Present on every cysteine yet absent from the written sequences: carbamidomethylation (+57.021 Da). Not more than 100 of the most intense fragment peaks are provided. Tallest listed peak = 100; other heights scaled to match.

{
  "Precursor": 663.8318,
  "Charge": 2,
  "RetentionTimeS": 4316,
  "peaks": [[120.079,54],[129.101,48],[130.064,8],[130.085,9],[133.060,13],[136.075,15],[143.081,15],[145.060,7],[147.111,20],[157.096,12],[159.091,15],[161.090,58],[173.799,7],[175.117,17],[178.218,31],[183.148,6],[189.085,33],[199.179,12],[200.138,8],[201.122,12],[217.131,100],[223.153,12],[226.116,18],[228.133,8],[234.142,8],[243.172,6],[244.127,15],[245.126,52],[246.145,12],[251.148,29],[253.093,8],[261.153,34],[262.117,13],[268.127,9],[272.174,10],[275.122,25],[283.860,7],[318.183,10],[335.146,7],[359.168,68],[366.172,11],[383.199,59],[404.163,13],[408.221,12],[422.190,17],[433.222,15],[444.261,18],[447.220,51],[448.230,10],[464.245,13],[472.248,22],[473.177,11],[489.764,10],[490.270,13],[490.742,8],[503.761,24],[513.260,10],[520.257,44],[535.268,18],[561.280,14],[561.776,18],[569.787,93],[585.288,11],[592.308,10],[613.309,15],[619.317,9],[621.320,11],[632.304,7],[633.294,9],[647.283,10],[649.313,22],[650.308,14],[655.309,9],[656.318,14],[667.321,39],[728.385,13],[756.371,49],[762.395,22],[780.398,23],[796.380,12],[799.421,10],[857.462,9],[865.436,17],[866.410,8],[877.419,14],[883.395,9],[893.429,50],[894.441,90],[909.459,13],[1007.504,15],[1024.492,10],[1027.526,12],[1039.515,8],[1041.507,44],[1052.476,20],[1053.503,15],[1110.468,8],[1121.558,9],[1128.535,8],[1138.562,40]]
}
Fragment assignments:
  133.060 y1
  246.145 y2
  383.199 y3
  520.257 y4
  667.321 y5
  780.398 y6
  894.441 y7
  1041.507 y8
  1138.562 y9
  569.787 y9++
  613.309 y10++
  189.085 b2
  228.133 y2-H2O
  366.172 y3-NH3
  650.308 y5-NH3
  877.419 y7-NH3
  1024.492 y8-NH3
  1121.558 y9-NH3
  561.280 y9-NH3++
  268.127 b3-H2O
  161.090 a2
  655.309 parent-NH3++
  359.168 internal PFN
  422.190 internal FHH
  472.248 internal PFNL
  535.268 internal LFHH
  619.317 internal PFNLF
  756.371 internal PFNLFH
  120.079 F immonium
  561.776 y9-NH3++ iso1
Match: TSPFNLFHHIN
Confidence in the match: confident
Modifications: none
Molecular formula: C62H87N17O16
Calculated monoisotopic mass: 1325.6517 Da
Share of listed intensity explained: 44%
Bonds covered: 10 of 10
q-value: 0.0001
Protein match: Retinoid isomerohydrolase (RPE65, Q16518)
Protein positions: 306-316
Protein's organism: Homo sapiens
Precursor neutral mass: 1325.649 Da
Termini: one end was not made by the enzyme
Stretches of unproven order: none

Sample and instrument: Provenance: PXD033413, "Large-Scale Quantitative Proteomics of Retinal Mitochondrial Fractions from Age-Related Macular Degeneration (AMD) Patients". The sample material stems from Homo sapiens. Sample details: material: retinal pigment epithelium, organelle-enriched fraction; clinical group: no AMD (Minnesota Grading System stage 1). The digest was prepared with trypsin. Acquisition instrument: Orbitrap Fusion Lumos.